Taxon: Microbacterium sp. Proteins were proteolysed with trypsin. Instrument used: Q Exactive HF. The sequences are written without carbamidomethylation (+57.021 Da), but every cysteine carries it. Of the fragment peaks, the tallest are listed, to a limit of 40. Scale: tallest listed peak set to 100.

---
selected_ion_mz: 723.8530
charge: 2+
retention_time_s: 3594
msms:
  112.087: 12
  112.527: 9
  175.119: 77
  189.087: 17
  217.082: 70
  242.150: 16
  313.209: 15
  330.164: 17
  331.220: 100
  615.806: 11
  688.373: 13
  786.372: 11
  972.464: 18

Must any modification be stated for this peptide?
None to report.

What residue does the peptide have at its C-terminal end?
The residue is arginine (R).

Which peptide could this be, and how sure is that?
* SELQWDEIDRR	very high, 99%

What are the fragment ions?
mz,ion
175.119,y1+
331.220,y2+
688.373,y5+
217.082,b2+
330.164,b3+
313.209,y2-H2O+
786.372,y6-NH3+
189.087,a2+
242.150,int(LQ)
112.087,imm(R-NH3)

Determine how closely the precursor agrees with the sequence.
+1.1 ppm, based on a calculated m/z of 723.8522.

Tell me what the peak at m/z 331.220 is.
That's y2+ at m/z 331.220, in other words the last 2 residues (RR), charge 1+.

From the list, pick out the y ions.
y1, y2 and y5.